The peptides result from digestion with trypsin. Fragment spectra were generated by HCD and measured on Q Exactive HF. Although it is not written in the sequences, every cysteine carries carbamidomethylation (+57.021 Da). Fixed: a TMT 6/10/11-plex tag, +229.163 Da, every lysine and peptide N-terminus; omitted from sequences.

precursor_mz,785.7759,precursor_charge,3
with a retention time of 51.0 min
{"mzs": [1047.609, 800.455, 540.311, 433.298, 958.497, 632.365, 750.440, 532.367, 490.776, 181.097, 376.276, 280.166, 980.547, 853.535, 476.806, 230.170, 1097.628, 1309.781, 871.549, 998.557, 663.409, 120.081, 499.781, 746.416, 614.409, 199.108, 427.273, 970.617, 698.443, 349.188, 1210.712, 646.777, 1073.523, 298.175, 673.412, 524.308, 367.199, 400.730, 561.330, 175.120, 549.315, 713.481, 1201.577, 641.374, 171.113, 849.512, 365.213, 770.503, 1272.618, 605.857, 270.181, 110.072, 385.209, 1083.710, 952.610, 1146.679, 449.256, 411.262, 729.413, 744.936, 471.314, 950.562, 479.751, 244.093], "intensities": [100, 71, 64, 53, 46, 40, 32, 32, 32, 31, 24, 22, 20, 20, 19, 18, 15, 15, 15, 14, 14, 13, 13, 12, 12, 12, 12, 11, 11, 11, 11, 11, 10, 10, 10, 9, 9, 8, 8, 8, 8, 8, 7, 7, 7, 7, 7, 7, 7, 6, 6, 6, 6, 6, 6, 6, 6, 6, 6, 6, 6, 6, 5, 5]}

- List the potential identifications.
  IGTIVGTVLAQDPDSANSLVR (prob. 0.99)

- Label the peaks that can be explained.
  {"y1+": 175.12, "y7+": 746.42, "y9+": 958.50, "y9++": 479.75, "y10+": 1073.52, "y11+": 1201.58, "y12+": 1272.62, "b4+": 614.41, "b5+": 713.48, "b6+": 770.50, "b7+": 871.55, "b8+": 970.62, "b9+": 1083.71, "y6-H2O+": 641.37, "b7-H2O+": 853.54, "b8-H2O+": 952.61, "whole tag": 230.17}

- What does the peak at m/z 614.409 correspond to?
  m/z 614.409 is identified as b4+, representing the first 4 residues (IGTI), charge 1+.